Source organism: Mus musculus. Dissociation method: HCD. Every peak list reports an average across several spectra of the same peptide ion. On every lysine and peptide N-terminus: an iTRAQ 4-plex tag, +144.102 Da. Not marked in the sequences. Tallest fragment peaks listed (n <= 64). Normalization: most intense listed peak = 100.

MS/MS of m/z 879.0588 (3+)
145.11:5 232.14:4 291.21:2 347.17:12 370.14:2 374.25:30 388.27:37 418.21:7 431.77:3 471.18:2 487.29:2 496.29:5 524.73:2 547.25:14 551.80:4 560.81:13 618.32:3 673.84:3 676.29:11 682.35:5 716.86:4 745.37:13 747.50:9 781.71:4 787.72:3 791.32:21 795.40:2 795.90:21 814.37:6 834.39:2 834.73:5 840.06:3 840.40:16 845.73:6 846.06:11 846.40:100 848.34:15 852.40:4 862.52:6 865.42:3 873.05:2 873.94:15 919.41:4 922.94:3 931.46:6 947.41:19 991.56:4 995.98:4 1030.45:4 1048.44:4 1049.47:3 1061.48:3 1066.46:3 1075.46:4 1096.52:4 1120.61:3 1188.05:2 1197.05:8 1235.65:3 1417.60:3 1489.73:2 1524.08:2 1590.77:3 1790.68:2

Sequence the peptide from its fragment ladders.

The precursor is at m/z 879.0588, its charge is 3+, and its neutral mass is 2634.155 Da.

y series, reading in from the C-terminus, initial value water plus a proton (19.018):
y1 291.21: +272.19 = K(+144.10)
y2 388.27: +97.06 = P
y4 747.50: +359.23 = a gap that fits K(+144.10) + S (order open)
y5 862.52: +115.02 = D
y6 991.56: +129.04 = E
y7 1120.61: +129.05 = E
Interval from the last y ion to the full peptide (MH+): 1514.55 = unidentified residues

b series read N-terminus first; origin at a proton (1.007):
b1 232.14: +231.13 = S with the terminal +144.10
b2 347.17: +115.03 = D
b3 418.21: +71.04 = A
b4 547.25: +129.04 = E
b5 676.29: +129.04 = E
b6 791.32: +115.03 = D
b7 848.34: +57.02 = G
b8 947.41: +99.07 = V

From b 947.41, y 1120.61 and the neutral mass: 568.15 = unidentified residues

What the steps support is SDAEEDGV{568.15}EED{359.23}PK; they leave the rest open.

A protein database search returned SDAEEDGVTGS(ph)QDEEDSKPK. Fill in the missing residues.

TGS(ph)QD accounts for the 568.15 gap (calc. 568.153).
SK(itraq4) accounts for the 359.23 gap (calc. 359.229).
Whole peptide: calculated 2634.155 Da, measured 2634.155.

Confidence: 0.99
Ion assignments: whole tag = 145.11 | b1 = 232.14 | y1 = 291.21 | b2 = 347.17 | y4^2 = 374.25 | y2 = 388.27 | b3 = 418.21 | y5^2 = 431.77 | y6-18^2 = 487.29 | y6^2 = 496.29 | b4 = 547.25 | y7-18^2 = 551.80 | y7^2 = 560.81 | y8^2 = 618.32 | y9-17^2 = 673.84 | b5 = 676.29 | y9^2 = 682.35 | y10-98^2 = 716.86 | y11-98^2 = 745.37 | y4 = 747.50 | b6 = 791.32 | y12-98^2 = 795.90 | p-98^3 = 846.40 | b7 = 848.34 | y5 = 862.52 | p-18^3 = 873.05 | y14-98^2 = 873.94 | a8 = 919.41 | y15-98^2 = 931.46 | b8 = 947.41 | y6 = 991.56 | y16-98^2 = 995.98 | b9-18 = 1030.45 | b18-98^2 = 1075.46 | y7 = 1120.61 | b13-98 = 1417.60 | y11-98 = 1489.73